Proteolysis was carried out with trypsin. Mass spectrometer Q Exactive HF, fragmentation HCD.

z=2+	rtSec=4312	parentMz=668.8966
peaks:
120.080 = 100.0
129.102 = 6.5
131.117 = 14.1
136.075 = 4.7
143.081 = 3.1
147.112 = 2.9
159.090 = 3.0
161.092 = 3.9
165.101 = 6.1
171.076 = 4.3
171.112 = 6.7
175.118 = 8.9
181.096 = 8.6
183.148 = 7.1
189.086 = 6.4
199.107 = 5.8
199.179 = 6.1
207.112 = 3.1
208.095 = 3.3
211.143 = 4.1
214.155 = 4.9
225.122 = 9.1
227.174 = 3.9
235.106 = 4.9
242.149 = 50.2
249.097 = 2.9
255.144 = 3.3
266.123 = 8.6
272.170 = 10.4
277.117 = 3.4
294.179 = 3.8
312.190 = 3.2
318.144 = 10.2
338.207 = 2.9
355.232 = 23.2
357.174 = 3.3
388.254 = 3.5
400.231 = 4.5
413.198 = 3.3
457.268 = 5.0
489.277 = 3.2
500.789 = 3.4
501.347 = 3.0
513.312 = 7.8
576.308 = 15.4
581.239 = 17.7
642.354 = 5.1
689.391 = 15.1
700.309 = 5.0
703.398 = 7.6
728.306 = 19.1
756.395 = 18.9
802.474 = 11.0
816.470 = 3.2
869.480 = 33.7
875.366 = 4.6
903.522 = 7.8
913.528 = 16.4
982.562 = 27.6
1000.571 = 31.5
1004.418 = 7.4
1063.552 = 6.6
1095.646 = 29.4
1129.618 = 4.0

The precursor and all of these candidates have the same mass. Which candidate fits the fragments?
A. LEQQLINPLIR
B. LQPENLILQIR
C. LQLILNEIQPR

LQLILNEIQPR, candidate C. Matches (b and y ions) = 1 for A, 3 for B and 11 for C.

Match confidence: 0.99
Assigned peaks: 175.118 -> y1 | 214.155 -> a2 | 225.122 -> b2-NH3 | 242.149 -> b2 | 255.144 -> y2-NH3 | 272.170 -> y2 | 338.207 -> b3-NH3 | 355.232 -> b3 | 357.174 -> internal LNE | 400.231 -> y3 | 513.312 -> y4 | 642.354 -> y5 | 756.395 -> y6 | 869.480 -> y7 | 982.562 -> y8 | 1095.646 -> y9
Apparently also in the isolation window: HQSGGNFFEPTLLSNVTR, charge 3, m/z 668.67; its peaks: 266.123 -> b2 | 489.277 -> y4 | 576.308 -> y5 | 581.239 -> b6 | 689.391 -> y6 | 728.306 -> b7 | 802.474 -> y7 | 903.522 -> y8 | 1000.571 -> y9 | 1004.418 -> b9 | 1129.618 -> y10